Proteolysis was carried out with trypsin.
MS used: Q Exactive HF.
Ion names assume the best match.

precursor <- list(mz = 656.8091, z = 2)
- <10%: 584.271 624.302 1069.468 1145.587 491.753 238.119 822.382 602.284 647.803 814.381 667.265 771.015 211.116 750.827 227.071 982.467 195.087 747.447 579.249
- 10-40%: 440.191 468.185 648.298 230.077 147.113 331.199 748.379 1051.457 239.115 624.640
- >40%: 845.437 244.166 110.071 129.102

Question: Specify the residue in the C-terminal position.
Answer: K, that is, lysine.

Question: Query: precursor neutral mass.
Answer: Multiplying (m/z − 1.00728) by 2 gives a neutral mass of 1311.604 Da.

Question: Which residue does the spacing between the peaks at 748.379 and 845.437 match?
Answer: The distance between the peaks is 97.058, which fits the residue mass of proline (P), 97.053.

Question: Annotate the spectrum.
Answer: y9 at 845.437 | y2 at 244.166 | imm. H at 110.071 | y1-H2O at 129.102 | a4 at 440.191 | b4 at 468.185 | prec-NH3++ at 648.298 | b2 at 230.077 | y1 at 147.113 | y3 at 331.199 | y8 at 748.379 | b11-H2O at 1051.457 | internal TH at 239.115 | b11 at 1069.468 | y10++ at 491.753 | prec-H2O++ at 647.803

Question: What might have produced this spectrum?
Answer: NDTHPTTGSASPK
Conf.: almost certain

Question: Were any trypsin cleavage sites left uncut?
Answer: Count: 0.

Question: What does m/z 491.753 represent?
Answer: m/z 491.753 is y10++: the last 10 residues (HPTTGSASPK), charge 2+.

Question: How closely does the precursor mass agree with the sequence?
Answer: Error in ppm: -1.4 (calculated m/z 656.8100).